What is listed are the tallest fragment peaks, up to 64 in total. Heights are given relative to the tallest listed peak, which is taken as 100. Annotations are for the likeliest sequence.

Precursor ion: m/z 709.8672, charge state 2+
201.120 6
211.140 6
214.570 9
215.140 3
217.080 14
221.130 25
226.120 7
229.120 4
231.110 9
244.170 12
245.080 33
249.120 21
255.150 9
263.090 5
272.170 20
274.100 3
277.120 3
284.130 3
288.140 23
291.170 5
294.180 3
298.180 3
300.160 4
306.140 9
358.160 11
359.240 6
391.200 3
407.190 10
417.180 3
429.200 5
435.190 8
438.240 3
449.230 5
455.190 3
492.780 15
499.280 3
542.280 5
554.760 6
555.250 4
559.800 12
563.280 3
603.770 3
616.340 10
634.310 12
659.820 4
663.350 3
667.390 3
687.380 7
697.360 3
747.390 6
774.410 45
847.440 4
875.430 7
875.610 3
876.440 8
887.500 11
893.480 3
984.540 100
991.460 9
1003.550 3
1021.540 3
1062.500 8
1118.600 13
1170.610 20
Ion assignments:
221.130: a2
231.110: b2-H2O
249.120: b2
288.140: b3-H2O
306.140: b3
359.240: y3
407.190: a4
417.180: b4-H2O
435.190: b4
492.780: y9++
616.340: y5
687.380: y6
774.410: y7
887.500: y8
984.540: y9
1170.610: y11
Leading candidate: FTGEPISAQEALR (99%)
Mods: none
Chemical formula: C62H99N17O21
Calculated mass: 1417.7201 Da
Error: -0.2 ppm
Share of listed intensity explained: 51%
Neutral mass: 1417.720 Da
Order taken from the database: F1-T2, Q9-E10, A11-R13

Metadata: Organism(s): Rattus norvegicus. Primary rat hepatocyte proteins digested and analysed by LC-MS/MS on a Q Exactive HF-X to identify 3-OH-NBP-modified Cys, Lys and Ser sites. Cleavage enzyme: trypsin. Spectra were acquired on Q Exactive HF-X.